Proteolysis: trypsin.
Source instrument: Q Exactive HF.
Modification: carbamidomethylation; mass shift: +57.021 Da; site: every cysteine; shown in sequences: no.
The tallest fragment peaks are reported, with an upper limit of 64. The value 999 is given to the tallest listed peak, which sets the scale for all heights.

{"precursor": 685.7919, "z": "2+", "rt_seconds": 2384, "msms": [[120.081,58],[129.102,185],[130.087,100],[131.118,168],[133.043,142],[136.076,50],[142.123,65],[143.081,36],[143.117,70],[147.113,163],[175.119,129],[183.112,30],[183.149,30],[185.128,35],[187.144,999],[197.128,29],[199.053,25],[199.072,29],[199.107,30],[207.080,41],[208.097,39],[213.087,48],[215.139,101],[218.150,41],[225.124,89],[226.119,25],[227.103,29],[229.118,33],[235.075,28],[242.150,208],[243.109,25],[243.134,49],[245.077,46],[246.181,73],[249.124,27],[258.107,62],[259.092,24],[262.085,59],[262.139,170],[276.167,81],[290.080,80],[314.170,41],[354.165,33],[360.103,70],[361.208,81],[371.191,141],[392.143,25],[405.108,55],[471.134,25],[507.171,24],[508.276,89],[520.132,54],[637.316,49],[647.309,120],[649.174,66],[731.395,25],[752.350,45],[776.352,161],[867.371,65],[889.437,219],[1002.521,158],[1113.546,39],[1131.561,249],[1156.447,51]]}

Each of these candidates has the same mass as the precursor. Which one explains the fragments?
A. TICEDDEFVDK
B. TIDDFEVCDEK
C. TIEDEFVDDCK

Answer: A (TICEDDEFVDK).

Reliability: 0.99
Annotation:
imm. F: 120.081
y1-H2O: 129.102
y1-NH3: 130.087
imm. C(cam): 133.043
y1: 147.113
a2: 187.144
b2-H2O: 197.128
b2: 215.139
y2: 262.139
int. EDD: 360.103
y3: 361.208
int. DEF: 392.143
int. CED: 405.108
int. DDEF: 507.171
y4: 508.276
int. CEDD: 520.132
y5: 637.316
y6: 752.350
y7: 867.371
y9: 1156.447